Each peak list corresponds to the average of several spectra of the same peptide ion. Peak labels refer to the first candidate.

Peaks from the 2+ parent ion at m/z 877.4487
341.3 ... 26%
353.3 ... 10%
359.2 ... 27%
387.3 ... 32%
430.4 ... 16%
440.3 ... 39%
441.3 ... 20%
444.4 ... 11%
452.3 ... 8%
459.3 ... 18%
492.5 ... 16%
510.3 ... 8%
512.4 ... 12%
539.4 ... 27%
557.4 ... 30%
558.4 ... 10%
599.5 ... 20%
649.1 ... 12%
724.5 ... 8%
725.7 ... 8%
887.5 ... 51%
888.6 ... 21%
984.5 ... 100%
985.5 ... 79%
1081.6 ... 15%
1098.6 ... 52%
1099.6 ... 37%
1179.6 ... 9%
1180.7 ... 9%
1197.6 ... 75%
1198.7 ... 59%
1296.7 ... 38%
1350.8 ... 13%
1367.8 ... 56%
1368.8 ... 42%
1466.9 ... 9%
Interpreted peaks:
887.5	y7
984.5	y8
1098.6	y9
1197.6	y10
599.5	y10++
1296.7	y11
649.1	y11++
1367.8	y12
1466.9	y13
387.3	b4
557.4	b6
1081.6	y9-NH3
1179.6	y10-H2O
1350.8	y12-NH3
440.3	b5-H2O
539.4	b6-H2O
359.2	a4
430.4	a5
558.4	b6 isotope
888.6	y7 isotope
985.5	y8 isotope
1099.6	y9 isotope
1180.7	y10-H2O isotope
1198.7	y10 isotope
1368.8	y12 isotope
Candidate peptides:
1. SSLVAVVNPHQENTMK - 90%
Backbone bonds with an ion: 7 of 15

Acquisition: Sample species: Zea mays. Fragmentation | HCD. Fragment masses are of low resolution, good to about 0.5 m/z.